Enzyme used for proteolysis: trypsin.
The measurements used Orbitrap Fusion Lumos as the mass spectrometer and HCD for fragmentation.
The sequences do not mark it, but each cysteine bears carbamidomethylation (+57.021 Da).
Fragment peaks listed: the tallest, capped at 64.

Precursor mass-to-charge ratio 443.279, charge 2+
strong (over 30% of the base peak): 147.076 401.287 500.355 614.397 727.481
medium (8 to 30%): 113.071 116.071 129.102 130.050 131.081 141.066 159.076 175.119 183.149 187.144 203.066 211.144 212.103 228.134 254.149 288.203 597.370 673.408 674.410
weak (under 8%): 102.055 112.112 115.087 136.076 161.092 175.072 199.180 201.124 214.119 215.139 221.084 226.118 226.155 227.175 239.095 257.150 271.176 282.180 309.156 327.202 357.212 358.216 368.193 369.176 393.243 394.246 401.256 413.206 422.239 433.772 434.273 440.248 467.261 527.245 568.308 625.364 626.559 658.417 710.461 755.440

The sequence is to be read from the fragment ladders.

A neutral mass of 884.543 Da follows from the precursor at m/z 443.279 with charge 2+.

Start at 19.018 (water plus a proton) and follow the y series from the C-terminus:
y1 175.119: +156.101 = R
y2 288.203: +113.084 = L/I
y3 401.287: +113.084 = L/I
y4 500.355: +99.068 = V
y5 614.397: +114.042 = N
y6 727.481: +113.084 = L/I
Going from the last y ion to the whole peptide (MH+): 158.07 = maybe A + S, or G + T; order not shown

The steps fix [gap 158.07]LNVLLR, where a mass stands for residues that they leave open. Each L may be isoleucine.

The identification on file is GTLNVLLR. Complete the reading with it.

158.07: GT, 158.069 by calculation
Whole peptide: calculated 884.544 Da, measured 884.543.

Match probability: 99%
Marked peaks: y5 = 614.397, y3 = 401.287, y6 = 727.481, y4 = 500.355, y1 = 175.119, y2 = 288.203, a2 = 131.081, b2 = 159.076, b3-H2O = 254.149, y5-NH3 = 597.370, int LN = 228.134, int TL-CO = 187.144, b2-H2O = 141.066, int LL-CO = 199.180, int NV = 214.119, precursor-H2O 2+ = 434.273, y6-NH3 = 710.461, y2-NH3 = 271.176, int LL = 227.175, int TL = 215.139, int LNV = 327.202, b4-H2O = 368.193, b5-H2O = 467.261, b4-NH3 = 369.176